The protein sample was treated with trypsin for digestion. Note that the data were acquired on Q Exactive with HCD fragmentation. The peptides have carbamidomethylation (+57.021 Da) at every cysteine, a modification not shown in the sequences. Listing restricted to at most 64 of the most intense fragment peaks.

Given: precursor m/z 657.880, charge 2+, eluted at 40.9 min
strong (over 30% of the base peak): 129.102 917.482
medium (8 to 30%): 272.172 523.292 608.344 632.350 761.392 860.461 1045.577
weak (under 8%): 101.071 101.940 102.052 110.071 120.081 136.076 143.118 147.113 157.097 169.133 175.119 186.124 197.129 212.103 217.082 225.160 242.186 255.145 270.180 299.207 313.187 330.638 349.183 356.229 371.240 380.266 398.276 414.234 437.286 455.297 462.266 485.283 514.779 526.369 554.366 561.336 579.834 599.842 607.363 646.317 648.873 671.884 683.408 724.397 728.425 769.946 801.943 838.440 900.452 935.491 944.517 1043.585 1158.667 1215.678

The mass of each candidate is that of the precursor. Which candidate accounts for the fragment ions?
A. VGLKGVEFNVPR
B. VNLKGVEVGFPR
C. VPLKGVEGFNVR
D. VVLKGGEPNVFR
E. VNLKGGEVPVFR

(A)
Totals of matched b and y ions: 22 for A, 7 for B, 4 for C, 7 for D and 5 for E.

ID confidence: 99%
Explained peaks: 917.482 [y8]; 129.102 [a2]; 523.292 [y9++]; 761.392 [y6]; 1045.577 [y9]; 860.461 [y7]; 632.350 [y5]; 608.344 [y11++]; 272.172 [y2]; 242.186 [a3]; 455.297 [b5]; 579.834 [y10++]; 175.119 [y1]; 255.145 [y2-NH3]; 554.366 [b6]; 648.873 [precursor-H2O++]; 157.097 [b2]; 398.276 [b4]; 485.283 [y4]; 514.779 [y9-NH3++]; 270.180 [b3]; 299.207 [internal-GLK]; 1043.585 [b10]; 1158.667 [y10]; 944.517 [b9]; 1215.678 [y11]; 186.124 [internal-KG]; 526.369 [a6]; 437.286 [b5-H2O]; 683.408 [b7]; 371.240 [y3]; 197.129 [internal-VP]; 120.081 [immonium F]; 900.452 [y8-NH3]; 169.133 [internal-VP-CO]; 414.234 [internal-KGVE]; 356.229 [internal-GLKG]; 380.266 [b4-H2O]